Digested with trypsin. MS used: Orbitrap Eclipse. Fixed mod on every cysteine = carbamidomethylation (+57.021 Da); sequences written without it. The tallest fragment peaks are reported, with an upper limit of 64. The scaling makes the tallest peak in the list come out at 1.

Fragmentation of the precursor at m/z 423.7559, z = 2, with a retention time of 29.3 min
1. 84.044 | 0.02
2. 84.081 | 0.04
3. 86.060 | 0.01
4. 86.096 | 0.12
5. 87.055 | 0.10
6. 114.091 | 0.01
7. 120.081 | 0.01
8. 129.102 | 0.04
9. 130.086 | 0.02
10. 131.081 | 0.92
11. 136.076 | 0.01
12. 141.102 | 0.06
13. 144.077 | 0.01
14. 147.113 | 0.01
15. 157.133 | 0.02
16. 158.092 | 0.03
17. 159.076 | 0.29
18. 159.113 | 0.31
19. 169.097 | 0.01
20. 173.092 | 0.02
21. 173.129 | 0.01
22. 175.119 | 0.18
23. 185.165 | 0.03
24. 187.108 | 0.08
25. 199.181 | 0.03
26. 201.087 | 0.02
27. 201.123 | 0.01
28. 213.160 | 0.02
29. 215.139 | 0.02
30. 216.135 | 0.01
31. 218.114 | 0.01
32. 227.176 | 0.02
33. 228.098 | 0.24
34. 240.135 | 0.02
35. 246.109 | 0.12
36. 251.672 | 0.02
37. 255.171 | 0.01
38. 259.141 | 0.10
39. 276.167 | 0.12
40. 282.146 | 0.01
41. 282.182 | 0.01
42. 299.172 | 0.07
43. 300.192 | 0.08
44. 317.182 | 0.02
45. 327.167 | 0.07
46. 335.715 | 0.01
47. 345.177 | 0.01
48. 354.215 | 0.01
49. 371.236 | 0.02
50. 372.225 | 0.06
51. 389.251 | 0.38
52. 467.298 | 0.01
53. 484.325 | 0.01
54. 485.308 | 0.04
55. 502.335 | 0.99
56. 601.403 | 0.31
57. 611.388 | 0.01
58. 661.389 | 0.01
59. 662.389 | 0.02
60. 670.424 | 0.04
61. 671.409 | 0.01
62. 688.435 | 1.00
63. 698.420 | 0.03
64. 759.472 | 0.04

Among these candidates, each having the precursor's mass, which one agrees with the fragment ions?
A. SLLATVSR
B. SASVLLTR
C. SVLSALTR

Answer: B
Matched b and y ions by option: 3 for A, 11 for B and 6 for C.

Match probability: 99%
Peak identities: 175.119 -> y1, 276.167 -> y2, 389.251 -> y3, 502.335 -> y4, 251.672 -> y4²⁺, 601.403 -> y5, 688.435 -> y6, 759.472 -> y7, 159.076 -> b2, 246.109 -> b3, 345.177 -> b4, 158.092 -> y1-NH3, 259.141 -> y2-NH3, 372.225 -> y3-NH3, 484.325 -> y4-H2O, 485.308 -> y4-NH3, 670.424 -> y6-H2O, 671.409 -> y6-NH3, 335.715 -> y6-H2O²⁺, 228.098 -> b3-H2O, 327.167 -> b4-H2O, 131.081 -> a2, 218.114 -> a3, 317.182 -> a4, 159.113 -> int. SV-CO, 169.097 -> int. SV-H2O, 185.165 -> int. VL-CO, 187.108 -> int. SV, 199.181 -> int. LL-CO, 213.160 -> int. VL, 215.139 -> int. LT, 227.176 -> int. LL, 282.182 -> int. SVL-H2O, 300.192 -> int. SVL, 86.096 -> imm(L/I)